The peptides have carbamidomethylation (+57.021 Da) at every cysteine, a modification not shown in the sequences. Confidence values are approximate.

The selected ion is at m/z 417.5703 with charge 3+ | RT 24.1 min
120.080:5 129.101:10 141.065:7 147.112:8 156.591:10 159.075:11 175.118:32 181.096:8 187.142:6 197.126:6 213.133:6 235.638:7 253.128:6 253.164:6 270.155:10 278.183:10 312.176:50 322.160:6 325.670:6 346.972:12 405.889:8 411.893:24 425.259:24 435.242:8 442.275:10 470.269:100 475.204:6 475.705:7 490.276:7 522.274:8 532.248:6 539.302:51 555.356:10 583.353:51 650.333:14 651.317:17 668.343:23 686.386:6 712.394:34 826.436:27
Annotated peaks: y1 +R (175.12) | y2 +H (312.18) | y2^2+ (156.59) | y3 +L (425.26) | y3^2+ (213.13) | y4 +N (539.30) | y4^2+ (270.16) | y5 +E (668.34) | b4 (470.27) | b4^2+ (235.64) | b5 +I (583.35) | b6 +E (712.39) | b7 +N (826.44) | y4-NH3 (522.27) | y5-H2O (650.33) | y5-NH3 (651.32) | y5-H2O^2+ (325.67) | b2-NH3 (253.16) | a4 (442.28) | a5 (555.36) | precursor-NH3^3+ (411.89)
Call: LRAEIENLHR - 99%
PTMs: none | Formula: C53H91N19O16 | Calculated monoisotopic mass: 1249.6891 Da | Share of listed intensity explained: 78% | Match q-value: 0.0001 | Protein: Myelin-oligodendrocyte glycoprotein (MOG, Q16653) | Location: 186-195 | Measured neutral mass: 1249.689 Da | Order not shown by the fragments: L1-E4

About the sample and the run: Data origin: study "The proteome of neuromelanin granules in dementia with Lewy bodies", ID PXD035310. In terms of species, the sample is from Homo sapiens. The digest was prepared with trypsin. The instrument was Orbitrap Fusion Lumos, and the fragmentation method was HCD.